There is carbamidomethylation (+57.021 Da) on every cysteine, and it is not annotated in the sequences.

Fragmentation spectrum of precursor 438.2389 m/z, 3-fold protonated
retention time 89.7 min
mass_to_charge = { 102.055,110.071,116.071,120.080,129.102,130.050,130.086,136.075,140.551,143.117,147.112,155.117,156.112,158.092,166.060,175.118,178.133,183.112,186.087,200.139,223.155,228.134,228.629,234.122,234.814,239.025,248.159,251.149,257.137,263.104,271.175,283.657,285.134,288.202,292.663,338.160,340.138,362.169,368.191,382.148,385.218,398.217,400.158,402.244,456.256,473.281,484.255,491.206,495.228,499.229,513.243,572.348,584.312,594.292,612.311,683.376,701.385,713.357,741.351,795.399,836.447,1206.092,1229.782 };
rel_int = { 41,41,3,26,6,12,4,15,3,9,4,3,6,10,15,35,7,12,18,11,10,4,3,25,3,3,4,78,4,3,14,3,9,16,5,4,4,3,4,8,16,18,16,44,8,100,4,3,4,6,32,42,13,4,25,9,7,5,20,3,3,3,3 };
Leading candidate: LHFDVEVANIR
Conf.: almost certain
Other possibilities: n/a
Molecular formula: C59H93N17O17
Calculated monoisotopic mass: 1311.6935 Da
Precursor error: +1.0 ppm
Intensity explained: 79%
Bond coverage: 9 of 10
Measured neutral mass: 1311.695 Da
Stretches of unproven order: L1-H2
Annotation:
imm E 102.055
imm H 110.071
imm F 120.080
y1-NH3 158.092
y1 175.118
AN internal 186.087
NI-CO internal 200.139
a2 223.155
NI internal 228.134
y4-NH3(2+) 228.629
b2 251.149
HF-CO internal 257.137
FD internal 263.104
y2-NH3 271.175
HF internal 285.134
y2 288.202
FDV internal 362.169
y3-NH3 385.218
b3 398.217
HFD internal 400.158
y3 402.244
y4-NH3 456.256
y4 473.281
b4-H2O 495.228
HFDV internal 499.229
b4 513.243
y5 572.348
a5 584.312
b5 612.311
y6-H2O 683.376
y6 701.385
a6 713.357
b6 741.351

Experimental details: Protease used: trypsin. Run on Q Exactive, fragmented with HCD.